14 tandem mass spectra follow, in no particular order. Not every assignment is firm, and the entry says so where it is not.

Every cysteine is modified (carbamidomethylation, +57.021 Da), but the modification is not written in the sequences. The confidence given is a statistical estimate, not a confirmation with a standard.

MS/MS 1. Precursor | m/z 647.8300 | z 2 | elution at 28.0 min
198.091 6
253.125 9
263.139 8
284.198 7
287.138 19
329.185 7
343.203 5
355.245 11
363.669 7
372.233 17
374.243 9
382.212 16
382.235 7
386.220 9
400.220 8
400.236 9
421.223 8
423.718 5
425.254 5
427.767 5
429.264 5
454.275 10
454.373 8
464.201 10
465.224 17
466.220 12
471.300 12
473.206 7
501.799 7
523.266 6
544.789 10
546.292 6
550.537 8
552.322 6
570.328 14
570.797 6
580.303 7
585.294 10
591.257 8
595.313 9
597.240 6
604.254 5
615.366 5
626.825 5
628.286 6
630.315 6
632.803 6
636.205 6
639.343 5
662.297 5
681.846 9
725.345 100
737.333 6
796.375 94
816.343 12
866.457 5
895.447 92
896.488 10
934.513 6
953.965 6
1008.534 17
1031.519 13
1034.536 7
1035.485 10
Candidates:
- SGAALVAPYCASK | 0.90
Mods: only the fixed ones | Theoretical neutral mass: 1293.6387 Da | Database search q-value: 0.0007 | Measured neutral mass: 1293.645 Da
Annotation: y_4 = 465.224, y_5 = 628.286, y_6 = 725.345, y_7 = 796.375, y_8 = 895.447, y_9 = 1008.534, b_4 = 287.138, b_5 = 400.220, b_7 = 570.328, y_12-18^2+ = 595.313, b_3-18 = 198.091, b_5-18 = 382.212, b_7-18 = 552.322, int ALV = 284.198

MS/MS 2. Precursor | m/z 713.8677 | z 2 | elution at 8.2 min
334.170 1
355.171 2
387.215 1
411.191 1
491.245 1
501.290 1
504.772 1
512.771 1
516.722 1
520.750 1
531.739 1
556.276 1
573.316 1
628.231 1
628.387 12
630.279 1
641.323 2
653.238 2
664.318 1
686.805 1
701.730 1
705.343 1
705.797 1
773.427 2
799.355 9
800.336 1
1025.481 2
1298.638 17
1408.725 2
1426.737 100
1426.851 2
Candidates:
- RFHDQDPEVRK | 0.60
- something else | 0.40
Measured neutral mass: 1425.721 Da
Annotation: y_5 = 628.387, b_6 = 799.355, p-17^2+ = 705.343

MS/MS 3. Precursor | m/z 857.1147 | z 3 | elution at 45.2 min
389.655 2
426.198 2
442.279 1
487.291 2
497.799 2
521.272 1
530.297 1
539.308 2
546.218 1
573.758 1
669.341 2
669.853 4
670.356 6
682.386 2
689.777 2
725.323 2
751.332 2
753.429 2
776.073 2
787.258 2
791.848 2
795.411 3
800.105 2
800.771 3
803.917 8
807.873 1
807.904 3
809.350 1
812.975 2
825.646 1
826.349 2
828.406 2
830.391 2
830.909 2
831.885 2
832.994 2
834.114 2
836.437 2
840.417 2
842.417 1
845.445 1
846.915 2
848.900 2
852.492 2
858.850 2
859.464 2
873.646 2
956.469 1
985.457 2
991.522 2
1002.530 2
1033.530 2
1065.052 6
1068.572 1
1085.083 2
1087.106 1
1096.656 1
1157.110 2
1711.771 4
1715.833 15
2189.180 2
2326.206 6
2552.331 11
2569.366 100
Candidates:
- ATAHKLMIAMLNGDERFVEPTPK | 0.60
- something else | 0.40
Measured neutral mass: 2568.322 Da
Annotation: y_19 = 2189.180, y_20^3+ = 776.073, b_10 = 1068.572, b_21 = 2326.206, y_14-18^2+ = 807.904, b_18-17^2+ = 991.522

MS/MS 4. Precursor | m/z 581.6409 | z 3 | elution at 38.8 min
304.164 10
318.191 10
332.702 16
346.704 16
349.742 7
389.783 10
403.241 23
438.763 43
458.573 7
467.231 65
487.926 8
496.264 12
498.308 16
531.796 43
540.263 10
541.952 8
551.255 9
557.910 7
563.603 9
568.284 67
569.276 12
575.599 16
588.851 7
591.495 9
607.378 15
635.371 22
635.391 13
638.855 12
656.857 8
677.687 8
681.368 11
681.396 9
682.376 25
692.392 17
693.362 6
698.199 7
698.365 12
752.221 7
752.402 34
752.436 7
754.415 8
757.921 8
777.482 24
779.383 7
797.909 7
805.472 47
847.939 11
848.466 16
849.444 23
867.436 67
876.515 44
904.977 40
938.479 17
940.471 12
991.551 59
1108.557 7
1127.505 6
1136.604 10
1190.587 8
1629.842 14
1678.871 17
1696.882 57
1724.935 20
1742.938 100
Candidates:
- IDRIHGLADALTYER | 0.99
Mods: none | Theoretical neutral mass: 1741.9111 Da | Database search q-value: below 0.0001 | Measured neutral mass: 1741.901 Da
Annotation: y_2 = 304.164, y_3 = 467.231, y_4 = 568.284, y_5 = 681.368, y_6 = 752.402, y_7 = 867.436, y_8 = 938.479, y_10 = 1108.557, y_13^2+ = 757.921, y_14 = 1629.842, b_4 = 498.308, b_5 = 635.371, b_5^2+ = 318.191, b_6 = 692.392, b_6^2+ = 346.704, b_7 = 805.472, b_7^2+ = 403.241, b_8 = 876.515, b_8^2+ = 438.763, b_9 = 991.551, b_9^2+ = 496.264, b_10^2+ = 531.796, b_12^2+ = 638.855, y_4-17 = 551.255, a_5 = 607.378, a_7 = 777.482, p = 1742.938

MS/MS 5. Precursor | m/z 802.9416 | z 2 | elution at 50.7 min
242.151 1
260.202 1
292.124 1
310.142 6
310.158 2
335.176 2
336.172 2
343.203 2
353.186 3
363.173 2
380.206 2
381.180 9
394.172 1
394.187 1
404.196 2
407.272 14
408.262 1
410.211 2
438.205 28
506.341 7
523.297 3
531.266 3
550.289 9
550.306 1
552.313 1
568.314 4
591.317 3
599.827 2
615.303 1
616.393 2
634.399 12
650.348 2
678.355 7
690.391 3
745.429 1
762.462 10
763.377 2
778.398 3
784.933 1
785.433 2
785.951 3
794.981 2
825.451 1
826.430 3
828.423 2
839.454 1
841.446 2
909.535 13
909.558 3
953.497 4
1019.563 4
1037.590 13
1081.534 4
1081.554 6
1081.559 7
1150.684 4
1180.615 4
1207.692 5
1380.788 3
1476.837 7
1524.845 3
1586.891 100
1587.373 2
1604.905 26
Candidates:
- QPTAGLQFQQVFLK | 0.99
Mods: none | Theoretical neutral mass: 1603.8722 Da | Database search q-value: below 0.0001 | Measured neutral mass: 1603.869 Da
Annotation: y_2 = 260.202, y_3 = 407.272, y_4 = 506.341, y_5 = 634.399, y_6 = 762.462, y_7 = 909.535, y_8 = 1037.590, y_9 = 1150.684, y_10 = 1207.692, y_12^2+ = 690.391, y_13 = 1476.837, b_6 = 568.314, y_6-17 = 745.429, b_3-17 = 310.142, b_4-17 = 381.180, b_5-17 = 438.205, b_6-18 = 550.306, b_7-18 = 678.355, b_8-18 = 825.451, b_8-17 = 826.430, b_9-18 = 953.497, b_10-18 = 1081.534, b_11-18 = 1180.615, p = 1604.905, int LQ = 242.151, int TAGL = 343.203, int QFQ = 404.196

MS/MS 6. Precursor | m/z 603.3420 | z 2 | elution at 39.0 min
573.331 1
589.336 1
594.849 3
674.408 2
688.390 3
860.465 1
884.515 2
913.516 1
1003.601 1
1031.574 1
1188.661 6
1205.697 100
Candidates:
- RVFEVGPVFR | 0.90
Mods: none | Theoretical neutral mass: 1204.6717 Da | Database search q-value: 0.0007 | Measured neutral mass: 1204.669 Da
Annotation: y_6 = 674.408, b_6 = 688.390, b_8 = 884.515, b_9 = 1031.574

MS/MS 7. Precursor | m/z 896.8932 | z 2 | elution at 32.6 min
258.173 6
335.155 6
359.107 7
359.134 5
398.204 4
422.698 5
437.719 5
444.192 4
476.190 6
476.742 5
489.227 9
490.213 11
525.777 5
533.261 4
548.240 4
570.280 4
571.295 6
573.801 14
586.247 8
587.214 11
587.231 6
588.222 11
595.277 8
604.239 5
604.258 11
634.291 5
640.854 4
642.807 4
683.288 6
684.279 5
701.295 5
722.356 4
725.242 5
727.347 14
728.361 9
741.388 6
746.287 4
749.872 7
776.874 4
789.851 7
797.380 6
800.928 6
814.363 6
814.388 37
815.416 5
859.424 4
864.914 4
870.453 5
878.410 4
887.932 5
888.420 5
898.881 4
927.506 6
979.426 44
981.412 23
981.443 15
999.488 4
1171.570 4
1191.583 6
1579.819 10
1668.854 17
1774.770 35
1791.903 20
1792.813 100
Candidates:
- QSCLDPIPSCSNVCR | 0.90
Mods: only the fixed ones | Theoretical neutral mass: 1791.7702 Da | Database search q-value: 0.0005 | Measured neutral mass: 1791.772 Da
Annotation: y_2 = 335.155, y_8 = 979.426, y_8^2+ = 490.213, y_10^2+ = 595.277, b_4 = 489.227, b_5 = 604.239, b_6 = 701.295, b_7 = 814.388, y_10-18 = 1171.570, b_3-17 = 359.107, b_5-18 = 586.247, b_5-17 = 587.214, b_6-18 = 683.288, b_6-17 = 684.279, b_9-17 = 981.443

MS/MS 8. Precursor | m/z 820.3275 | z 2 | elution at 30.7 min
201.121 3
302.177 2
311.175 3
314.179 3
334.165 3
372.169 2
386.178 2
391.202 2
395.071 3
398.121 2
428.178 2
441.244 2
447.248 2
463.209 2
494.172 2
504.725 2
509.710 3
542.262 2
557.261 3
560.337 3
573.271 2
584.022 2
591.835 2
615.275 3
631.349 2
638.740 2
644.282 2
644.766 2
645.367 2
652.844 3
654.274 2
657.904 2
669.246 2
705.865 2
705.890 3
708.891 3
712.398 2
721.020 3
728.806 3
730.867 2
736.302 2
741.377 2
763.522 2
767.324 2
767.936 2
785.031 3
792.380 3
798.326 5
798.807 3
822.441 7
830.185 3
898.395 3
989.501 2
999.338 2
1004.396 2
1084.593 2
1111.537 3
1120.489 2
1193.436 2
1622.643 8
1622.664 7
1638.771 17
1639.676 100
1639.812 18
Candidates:
- WFLGHTCCDACGR | 0.90
Mods: only the fixed ones | Theoretical neutral mass: 1638.6490 Da | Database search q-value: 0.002 | Measured neutral mass: 1638.640 Da
Annotation: y_4 = 463.209, y_8 = 999.338, y_10 = 1193.436

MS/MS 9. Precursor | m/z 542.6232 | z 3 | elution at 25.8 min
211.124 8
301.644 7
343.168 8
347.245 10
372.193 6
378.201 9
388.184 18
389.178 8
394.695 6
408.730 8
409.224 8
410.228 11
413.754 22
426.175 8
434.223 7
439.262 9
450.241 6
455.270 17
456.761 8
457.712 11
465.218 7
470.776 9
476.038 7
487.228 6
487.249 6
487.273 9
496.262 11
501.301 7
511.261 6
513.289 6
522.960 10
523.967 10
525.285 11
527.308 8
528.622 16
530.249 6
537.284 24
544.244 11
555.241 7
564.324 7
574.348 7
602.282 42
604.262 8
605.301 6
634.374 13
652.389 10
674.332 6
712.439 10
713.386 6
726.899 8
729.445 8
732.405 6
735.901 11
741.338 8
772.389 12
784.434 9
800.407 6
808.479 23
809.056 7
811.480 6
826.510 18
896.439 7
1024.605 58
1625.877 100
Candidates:
- RACVDPTPIIDGRR | 0.90
Mods: only the fixed ones | Theoretical neutral mass: 1624.8468 Da | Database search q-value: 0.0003 | Measured neutral mass: 1624.848 Da
Annotation: y_6 = 729.445, y_7 = 826.510, y_7^2+ = 413.754, y_9 = 1024.605, b_3 = 388.184, b_4 = 487.249, b_5 = 602.282, b_5^2+ = 301.644, y_7-18 = 808.479, y_8-18^2+ = 455.270, b_2-17 = 211.124, p = 1625.877, int PIID = 439.262, int PIIDGR = 652.389

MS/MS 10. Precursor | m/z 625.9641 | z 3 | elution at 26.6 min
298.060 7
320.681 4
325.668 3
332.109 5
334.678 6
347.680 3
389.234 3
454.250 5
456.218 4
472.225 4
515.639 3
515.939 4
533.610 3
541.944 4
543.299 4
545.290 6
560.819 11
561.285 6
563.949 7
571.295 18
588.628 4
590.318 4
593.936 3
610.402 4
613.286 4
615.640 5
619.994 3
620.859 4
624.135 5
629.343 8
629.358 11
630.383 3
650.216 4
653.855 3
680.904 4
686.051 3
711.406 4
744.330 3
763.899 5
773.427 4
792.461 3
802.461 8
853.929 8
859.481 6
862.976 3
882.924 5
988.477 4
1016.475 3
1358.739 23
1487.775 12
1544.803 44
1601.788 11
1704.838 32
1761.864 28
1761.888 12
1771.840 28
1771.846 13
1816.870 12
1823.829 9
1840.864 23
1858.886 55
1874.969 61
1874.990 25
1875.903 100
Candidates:
- NGCGETHGRFEEITIR | 0.99
Mods: only the fixed ones | Theoretical neutral mass: 1874.8693 Da | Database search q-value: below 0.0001 | Measured neutral mass: 1874.870 Da
Annotation: y_7^2+ = 454.250, y_9^2+ = 560.819, y_10^2+ = 629.343, y_11 = 1358.739, y_12 = 1487.775, y_13 = 1544.803, y_14 = 1704.838, y_15 = 1761.864, b_3 = 332.109, b_13^2+ = 744.330, y_13-18^2+ = 763.899, p = 1875.903

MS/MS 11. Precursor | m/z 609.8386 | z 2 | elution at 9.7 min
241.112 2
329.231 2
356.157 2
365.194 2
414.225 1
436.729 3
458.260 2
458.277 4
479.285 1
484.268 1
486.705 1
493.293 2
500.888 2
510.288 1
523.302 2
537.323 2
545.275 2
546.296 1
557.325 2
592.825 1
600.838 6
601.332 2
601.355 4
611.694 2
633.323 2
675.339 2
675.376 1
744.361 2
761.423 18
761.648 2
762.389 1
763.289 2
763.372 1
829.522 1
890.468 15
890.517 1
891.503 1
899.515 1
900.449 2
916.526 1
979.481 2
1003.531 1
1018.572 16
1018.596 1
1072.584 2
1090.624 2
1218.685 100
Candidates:
- SLKESERLEK | 0.90
Mods: none | Theoretical neutral mass: 1217.6616 Da | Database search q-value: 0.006 | Species: Arabidopsis thaliana | Measured neutral mass: 1217.663 Da
Annotation: y_6 = 761.423, y_7 = 890.468, y_8 = 1018.572, b_4 = 458.260, b_9 = 1072.584, y_7-18^2+ = 436.729, y_9-18^2+ = 557.325, p-18^2+ = 600.838, p-17^2+ = 601.332, p = 1218.685

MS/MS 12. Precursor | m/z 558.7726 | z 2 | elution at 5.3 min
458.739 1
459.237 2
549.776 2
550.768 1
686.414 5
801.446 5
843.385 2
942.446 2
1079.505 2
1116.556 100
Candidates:
- AEDDRNAAVR | 0.90
Mods: none | Theoretical neutral mass: 1115.5319 Da | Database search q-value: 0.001 | Measured neutral mass: 1115.531 Da
Annotation: y_6 = 686.414, y_7 = 801.446, y_8^2+ = 458.739, b_9 = 942.446, p-18^2+ = 549.776

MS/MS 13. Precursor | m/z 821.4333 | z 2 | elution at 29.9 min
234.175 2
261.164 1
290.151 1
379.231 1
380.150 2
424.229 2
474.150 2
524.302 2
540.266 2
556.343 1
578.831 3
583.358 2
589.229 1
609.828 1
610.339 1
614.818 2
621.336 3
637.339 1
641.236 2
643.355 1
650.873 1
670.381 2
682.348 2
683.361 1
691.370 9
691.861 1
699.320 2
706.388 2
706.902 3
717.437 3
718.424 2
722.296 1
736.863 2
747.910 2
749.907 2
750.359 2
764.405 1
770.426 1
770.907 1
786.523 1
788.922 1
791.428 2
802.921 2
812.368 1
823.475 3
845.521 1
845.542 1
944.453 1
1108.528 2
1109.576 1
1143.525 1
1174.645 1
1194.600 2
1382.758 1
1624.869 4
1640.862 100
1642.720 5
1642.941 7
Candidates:
- FIYDEEKALEKTR | 0.90
Mods: none | Theoretical neutral mass: 1640.8410 Da | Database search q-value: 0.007 | Measured neutral mass: 1640.852 Da
Annotation: y_6 = 717.437, y_10^2+ = 609.828, y_12^2+ = 747.910, b_2 = 261.164, b_3 = 424.229, b_9 = 1109.576

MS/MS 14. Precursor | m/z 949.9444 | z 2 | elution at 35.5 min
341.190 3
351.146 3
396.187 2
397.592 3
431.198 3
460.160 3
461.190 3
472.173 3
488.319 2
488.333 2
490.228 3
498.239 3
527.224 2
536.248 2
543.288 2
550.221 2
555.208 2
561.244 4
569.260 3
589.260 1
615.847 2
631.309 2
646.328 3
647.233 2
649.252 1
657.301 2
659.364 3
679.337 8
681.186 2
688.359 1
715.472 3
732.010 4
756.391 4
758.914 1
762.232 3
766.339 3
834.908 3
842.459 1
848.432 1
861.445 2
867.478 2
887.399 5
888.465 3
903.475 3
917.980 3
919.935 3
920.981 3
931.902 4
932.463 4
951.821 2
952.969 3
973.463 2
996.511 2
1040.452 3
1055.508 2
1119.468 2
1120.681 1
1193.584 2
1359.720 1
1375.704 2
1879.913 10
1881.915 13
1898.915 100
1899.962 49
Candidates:
- ETSAEFTHESYETVLR | 0.90
Mods: none | Theoretical neutral mass: 1897.8694 Da | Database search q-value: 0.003 | Measured neutral mass: 1897.874 Da
Annotation: y_4 = 488.319, y_7 = 867.478, y_8 = 996.511, y_14^2+ = 834.908, b_7 = 766.339, b_10 = 1119.468

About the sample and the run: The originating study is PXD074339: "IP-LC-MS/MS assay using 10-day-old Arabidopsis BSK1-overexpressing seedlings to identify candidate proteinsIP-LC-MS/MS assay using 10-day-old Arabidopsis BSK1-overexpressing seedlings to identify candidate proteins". In terms of species, the sample is from Arabidopsis thaliana. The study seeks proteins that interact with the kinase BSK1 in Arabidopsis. Conditions of this sample: material: seedlings; time: 10 days; extract: anti-GFP immunoprecipitation. The peptides come from proteins digested with trypsin. Data were collected with CID fragmentation on timsTOF Pro.